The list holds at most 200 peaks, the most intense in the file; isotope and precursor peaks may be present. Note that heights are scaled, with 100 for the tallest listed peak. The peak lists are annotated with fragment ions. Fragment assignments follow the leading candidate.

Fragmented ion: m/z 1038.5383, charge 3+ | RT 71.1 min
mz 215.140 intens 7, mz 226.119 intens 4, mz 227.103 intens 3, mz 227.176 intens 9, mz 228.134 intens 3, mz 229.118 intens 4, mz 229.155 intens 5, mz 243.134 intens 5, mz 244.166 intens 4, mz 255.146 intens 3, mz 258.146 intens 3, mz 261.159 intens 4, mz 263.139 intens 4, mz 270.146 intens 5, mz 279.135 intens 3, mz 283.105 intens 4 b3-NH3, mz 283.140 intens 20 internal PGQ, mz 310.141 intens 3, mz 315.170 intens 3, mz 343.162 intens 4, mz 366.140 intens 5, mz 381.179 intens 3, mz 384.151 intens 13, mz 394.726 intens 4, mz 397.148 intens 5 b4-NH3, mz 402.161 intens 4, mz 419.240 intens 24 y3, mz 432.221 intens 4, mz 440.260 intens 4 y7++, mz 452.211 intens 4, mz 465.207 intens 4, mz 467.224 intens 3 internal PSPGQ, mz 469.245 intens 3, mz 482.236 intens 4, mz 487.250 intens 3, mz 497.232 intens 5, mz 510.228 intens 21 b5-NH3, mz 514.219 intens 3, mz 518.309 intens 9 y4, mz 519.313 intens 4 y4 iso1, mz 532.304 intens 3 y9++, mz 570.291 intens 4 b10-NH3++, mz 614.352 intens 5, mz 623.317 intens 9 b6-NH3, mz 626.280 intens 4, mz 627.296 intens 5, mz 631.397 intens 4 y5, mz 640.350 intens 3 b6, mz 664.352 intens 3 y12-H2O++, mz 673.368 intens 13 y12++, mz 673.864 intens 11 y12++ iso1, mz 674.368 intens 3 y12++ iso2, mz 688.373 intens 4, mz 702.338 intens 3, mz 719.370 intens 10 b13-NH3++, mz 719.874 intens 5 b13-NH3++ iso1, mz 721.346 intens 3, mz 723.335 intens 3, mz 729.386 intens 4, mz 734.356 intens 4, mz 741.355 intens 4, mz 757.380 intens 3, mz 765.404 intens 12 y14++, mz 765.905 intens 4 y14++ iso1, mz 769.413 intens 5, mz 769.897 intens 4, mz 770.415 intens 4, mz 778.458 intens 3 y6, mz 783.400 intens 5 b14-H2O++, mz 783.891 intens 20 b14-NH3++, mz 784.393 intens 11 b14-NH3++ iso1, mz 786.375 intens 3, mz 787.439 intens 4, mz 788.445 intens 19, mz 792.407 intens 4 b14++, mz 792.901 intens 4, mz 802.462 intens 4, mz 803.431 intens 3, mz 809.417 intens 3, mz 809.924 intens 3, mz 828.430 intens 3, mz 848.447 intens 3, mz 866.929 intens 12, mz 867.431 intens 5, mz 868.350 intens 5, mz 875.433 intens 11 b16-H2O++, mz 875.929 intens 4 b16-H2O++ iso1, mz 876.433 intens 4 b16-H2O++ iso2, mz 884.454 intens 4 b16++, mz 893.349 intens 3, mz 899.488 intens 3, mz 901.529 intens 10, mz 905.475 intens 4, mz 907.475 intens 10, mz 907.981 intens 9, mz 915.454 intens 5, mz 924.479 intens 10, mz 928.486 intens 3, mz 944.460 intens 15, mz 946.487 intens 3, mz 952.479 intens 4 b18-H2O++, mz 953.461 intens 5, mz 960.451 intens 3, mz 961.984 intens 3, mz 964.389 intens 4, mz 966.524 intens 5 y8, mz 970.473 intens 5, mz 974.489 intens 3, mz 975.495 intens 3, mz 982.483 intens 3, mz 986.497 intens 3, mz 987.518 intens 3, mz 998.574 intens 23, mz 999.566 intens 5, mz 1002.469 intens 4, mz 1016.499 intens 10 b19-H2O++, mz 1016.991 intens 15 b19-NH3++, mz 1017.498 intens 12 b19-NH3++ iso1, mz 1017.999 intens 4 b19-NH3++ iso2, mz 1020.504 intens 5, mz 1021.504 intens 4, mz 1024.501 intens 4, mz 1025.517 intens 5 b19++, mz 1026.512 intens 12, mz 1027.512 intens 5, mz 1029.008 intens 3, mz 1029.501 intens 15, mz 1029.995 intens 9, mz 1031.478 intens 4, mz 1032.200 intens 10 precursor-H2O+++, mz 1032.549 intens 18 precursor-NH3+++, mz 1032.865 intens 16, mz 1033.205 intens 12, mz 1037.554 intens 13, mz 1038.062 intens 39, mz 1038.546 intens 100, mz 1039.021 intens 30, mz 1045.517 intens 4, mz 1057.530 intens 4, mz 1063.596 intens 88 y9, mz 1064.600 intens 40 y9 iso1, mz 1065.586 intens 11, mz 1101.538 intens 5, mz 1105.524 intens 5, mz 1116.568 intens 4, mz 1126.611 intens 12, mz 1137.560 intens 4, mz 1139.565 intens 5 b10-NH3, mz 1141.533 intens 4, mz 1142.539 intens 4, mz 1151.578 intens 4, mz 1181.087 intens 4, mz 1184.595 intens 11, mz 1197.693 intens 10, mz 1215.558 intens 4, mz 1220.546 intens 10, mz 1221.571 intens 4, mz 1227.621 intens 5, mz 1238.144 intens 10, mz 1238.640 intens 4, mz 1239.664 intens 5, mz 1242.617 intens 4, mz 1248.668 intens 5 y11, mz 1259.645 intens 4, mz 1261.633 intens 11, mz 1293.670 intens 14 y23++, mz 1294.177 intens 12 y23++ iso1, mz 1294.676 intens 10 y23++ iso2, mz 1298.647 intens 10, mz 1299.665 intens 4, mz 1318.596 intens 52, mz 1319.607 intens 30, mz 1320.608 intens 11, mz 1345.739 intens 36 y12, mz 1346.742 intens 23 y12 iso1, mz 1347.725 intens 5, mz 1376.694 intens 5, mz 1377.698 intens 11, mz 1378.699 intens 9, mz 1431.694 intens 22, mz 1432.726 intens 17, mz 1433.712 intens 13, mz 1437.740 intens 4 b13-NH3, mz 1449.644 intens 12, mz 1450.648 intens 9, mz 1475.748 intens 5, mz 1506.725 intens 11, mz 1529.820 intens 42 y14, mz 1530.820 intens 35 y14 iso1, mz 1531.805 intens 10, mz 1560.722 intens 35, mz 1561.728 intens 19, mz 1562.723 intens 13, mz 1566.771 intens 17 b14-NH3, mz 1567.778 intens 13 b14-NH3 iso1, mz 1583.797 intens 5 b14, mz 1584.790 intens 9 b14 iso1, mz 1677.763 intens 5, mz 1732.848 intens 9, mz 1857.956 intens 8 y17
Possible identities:
* QGNNIILEHHVAQEPSPGQPSTFIVPFR at M+1 (90%)
Molecular formula: C140H214N40O41
Source protein: Basement membrane-specific heparan sulfate proteoglycan core protein (HSPG2, P98160)
Neutral mass: 3112.593 Da (M+1 peak)
Residues whose order the peaks leave open: Q1-I5, L7-V11, A12-E14, P15-S16, G18-Q19, P26-R28

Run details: In terms of species, the sample is from Homo sapiens. Sample details: material: lung tissue; clinical group: lung adenocarcinoma tumor; method: nanoLC-MS/MS, Q Exactive Plus, data-dependent, label-free. Note that fragmentation was by HCD.